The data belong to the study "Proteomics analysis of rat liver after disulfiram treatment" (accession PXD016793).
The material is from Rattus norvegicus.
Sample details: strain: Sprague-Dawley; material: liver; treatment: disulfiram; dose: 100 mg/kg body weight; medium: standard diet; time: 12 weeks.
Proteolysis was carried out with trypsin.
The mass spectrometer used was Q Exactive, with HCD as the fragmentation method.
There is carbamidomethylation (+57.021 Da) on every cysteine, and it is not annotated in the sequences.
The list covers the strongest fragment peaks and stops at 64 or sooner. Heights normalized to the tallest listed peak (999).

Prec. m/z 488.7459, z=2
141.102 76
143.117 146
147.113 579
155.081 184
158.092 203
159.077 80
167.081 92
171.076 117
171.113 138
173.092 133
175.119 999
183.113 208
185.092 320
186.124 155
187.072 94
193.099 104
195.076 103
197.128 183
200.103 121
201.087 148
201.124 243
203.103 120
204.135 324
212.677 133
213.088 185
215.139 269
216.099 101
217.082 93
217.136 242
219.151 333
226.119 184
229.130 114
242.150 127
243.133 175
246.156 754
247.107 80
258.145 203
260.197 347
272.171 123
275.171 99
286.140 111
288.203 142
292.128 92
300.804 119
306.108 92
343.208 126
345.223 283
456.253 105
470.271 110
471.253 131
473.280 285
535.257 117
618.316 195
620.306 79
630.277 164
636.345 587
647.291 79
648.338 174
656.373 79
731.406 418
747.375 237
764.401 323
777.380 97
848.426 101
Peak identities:
mz,ion
175.119,y1+ +R
288.203,y2+ +L
345.223,y3+ +G
473.280,y4+ +Q
636.345,y5+ +Y
764.401,y6+ +Q
213.088,b2+ +DP
158.092,y1-NH3+
456.253,y4-NH3+
747.375,y6-NH3+
195.076,b2-H2O+
185.092,a2+
Peptide call: DPQYQGLR - 0.99
Modifications: none | Elemental formula: C42H65N13O14 | Theoretical neutral mass: 975.4774 Da | Bonds covered: 6 of 7 | Protein: Serine--tRNA ligase, mitochondrial (Sars2, D3ZM09) | Measured neutral mass: 975.477 Da